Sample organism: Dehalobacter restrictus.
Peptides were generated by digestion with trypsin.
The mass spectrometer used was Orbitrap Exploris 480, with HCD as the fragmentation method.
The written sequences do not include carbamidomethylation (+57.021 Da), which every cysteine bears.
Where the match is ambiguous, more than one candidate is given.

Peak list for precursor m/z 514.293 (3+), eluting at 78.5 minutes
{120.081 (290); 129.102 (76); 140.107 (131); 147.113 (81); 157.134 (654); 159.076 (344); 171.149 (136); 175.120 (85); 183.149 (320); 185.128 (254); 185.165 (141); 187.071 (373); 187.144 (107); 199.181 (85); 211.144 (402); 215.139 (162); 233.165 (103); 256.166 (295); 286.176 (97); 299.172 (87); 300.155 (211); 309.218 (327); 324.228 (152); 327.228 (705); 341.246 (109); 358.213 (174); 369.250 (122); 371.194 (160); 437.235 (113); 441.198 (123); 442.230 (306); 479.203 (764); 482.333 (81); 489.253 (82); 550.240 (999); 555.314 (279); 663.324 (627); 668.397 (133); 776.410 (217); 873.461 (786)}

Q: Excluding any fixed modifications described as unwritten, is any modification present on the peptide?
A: No.

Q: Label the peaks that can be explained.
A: y1 at 175.12, y4 at 479.20, y5 at 550.24, y6 at 663.32, y7 at 776.41, y8 at 873.46, y8(2+) at 437.24, b2 at 187.07, b3 at 300.16, b4 at 371.19, b5 at 442.23, b6 at 555.31, b7 at 668.40, a2 at 159.08, internal-AL-CO at 157.13, internal-LP-CO at 183.15, internal-AL at 185.13, internal-LP at 211.14, internal-ALA at 256.17, internal-LLP at 324.23, internal-LAAL at 369.25

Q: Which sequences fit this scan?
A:
- DALAALLPLLAGSCR (prob. 90%)

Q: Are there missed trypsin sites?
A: Missed cleavages: none.

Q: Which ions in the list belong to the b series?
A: b2, b3, b4, b5, b6 and b7.